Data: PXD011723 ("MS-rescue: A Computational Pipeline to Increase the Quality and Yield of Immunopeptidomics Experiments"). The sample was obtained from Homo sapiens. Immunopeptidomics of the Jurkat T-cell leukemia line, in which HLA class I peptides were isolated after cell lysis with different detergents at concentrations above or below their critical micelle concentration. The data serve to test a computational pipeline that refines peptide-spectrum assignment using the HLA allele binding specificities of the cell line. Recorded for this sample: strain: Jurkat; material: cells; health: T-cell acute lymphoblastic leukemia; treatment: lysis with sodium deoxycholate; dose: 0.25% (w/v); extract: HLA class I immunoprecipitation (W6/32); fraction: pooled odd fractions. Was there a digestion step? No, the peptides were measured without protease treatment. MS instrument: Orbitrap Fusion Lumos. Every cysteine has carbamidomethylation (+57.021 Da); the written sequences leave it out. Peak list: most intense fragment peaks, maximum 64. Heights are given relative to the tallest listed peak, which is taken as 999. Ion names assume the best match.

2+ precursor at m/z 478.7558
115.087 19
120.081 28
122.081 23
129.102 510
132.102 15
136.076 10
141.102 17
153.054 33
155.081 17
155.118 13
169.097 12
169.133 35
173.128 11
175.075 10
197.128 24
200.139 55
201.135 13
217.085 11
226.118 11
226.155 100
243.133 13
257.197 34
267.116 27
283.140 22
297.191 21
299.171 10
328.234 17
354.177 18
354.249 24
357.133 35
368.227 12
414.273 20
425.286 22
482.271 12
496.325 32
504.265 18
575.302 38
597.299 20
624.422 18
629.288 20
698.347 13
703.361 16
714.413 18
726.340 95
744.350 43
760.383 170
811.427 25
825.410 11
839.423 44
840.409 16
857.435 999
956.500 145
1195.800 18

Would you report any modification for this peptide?
No reportable modification.

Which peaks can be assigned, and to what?
132.102 y(1), 155.081 internal PG, 169.133 a(2), 197.128 b(2), 200.139 internal AK, 226.155 a(3), 243.133 y(2)-H2O, 283.140 internal PGQ, 354.177 internal PGQA, 482.271 internal PGQAK, 504.265 y(4), 575.302 y(5), 597.299 internal PGQAKD, 703.361 y(6), 760.383 y(7), 825.410 b(8), 839.423 y(8)-H2O, 840.409 y(8)-NH3, 857.435 y(8), 956.500 p

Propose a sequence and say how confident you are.
1. VPGQAKDEL	confident, 99%

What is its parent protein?
Calreticulin (CALR, P27797), residues 409 to 417.

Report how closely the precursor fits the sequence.
The calculated m/z equals 478.7560; accordingly, the error equals -0.4 ppm.

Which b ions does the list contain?
b2 and b8.